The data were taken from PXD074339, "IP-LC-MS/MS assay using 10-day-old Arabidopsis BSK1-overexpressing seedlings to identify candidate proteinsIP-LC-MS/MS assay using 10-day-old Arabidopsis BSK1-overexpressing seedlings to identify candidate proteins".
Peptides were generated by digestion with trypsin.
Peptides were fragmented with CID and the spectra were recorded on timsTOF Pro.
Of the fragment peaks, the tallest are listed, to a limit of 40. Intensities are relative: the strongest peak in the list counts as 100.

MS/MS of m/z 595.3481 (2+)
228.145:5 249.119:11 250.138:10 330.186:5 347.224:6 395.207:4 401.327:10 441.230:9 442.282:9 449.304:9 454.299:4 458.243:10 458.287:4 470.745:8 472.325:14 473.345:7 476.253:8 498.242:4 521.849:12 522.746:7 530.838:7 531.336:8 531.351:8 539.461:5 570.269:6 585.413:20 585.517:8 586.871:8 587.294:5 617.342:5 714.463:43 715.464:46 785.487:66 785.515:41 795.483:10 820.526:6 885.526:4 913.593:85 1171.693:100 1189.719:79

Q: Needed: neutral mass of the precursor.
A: From (m/z − 1.00728) × 2 we get 1188.682 Da.

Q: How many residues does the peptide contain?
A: The peptide is 10 residues long.

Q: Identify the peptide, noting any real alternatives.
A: {"EFKAELALLR": "firm, 99%"}

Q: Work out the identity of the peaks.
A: 249.119 [a2]; 395.207 [b7++]; 458.243 [b4-H2O]; 472.325 [y4]; 476.253 [b4]; 530.838 [y9++]; 531.336 [y9++ isotope]; 585.413 [y5]; 587.294 [b5-H2O]; 714.463 [y6]; 785.487 [y7]; 913.593 [y8]